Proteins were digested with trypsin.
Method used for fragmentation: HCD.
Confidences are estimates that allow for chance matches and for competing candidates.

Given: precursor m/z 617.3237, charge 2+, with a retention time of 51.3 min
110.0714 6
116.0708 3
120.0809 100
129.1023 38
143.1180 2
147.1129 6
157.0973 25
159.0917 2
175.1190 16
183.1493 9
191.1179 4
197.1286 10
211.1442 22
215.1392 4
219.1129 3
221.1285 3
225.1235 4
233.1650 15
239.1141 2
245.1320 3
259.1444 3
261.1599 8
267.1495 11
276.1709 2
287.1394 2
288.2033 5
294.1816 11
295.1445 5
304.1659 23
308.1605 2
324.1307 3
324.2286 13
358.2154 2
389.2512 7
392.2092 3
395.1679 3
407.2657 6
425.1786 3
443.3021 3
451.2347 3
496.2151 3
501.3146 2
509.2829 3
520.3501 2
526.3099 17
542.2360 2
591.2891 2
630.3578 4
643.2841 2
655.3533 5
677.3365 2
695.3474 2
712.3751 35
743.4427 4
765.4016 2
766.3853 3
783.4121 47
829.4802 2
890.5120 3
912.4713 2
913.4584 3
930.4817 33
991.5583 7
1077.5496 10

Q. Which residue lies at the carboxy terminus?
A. Arginine (R).

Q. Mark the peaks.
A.
ion	m/z
y1 +R	175.1190
y2 +I	288.2033
y3 +T	389.2512
y4 +H	526.3099
y5 +E	655.3533
y6 +G	712.3751
y7 +A	783.4121
y7++	392.2092
y8 +F	930.4817
y9 +F	1077.5496
b1 +[+43.0058]-L	157.0973
b2 +F	304.1659
b3 +F	451.2347
y4-NH3	509.2829
y6-NH3	695.3474
y7-H2O	765.4016
y7-NH3	766.3853
y8-H2O	912.4713
y8-NH3	913.4584
a1	129.1023
a2	276.1709
internal FA-CO	191.1179
internal TI-H2O	197.1286
internal TI	215.1392
internal FA	219.1129
internal HT	239.1141
internal FF-CO	267.1495
internal FF	295.1445
internal GEH	324.1307
internal AGEH	395.1679
internal GEHT	425.1786
immonium H	110.0714
immonium F	120.0809

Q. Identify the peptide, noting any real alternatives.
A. [+43.0058]-LFFAGEHTIR
Reliability: confident

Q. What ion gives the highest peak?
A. m/z 120.0809 is assigned as immonium F, that is, the immonium ion of phenylalanine.

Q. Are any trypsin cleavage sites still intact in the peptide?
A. Missed cleavages: none.

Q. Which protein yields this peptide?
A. Lysine-specific histone demethylase 1A (KDM1A, O60341), residues 796 to 805.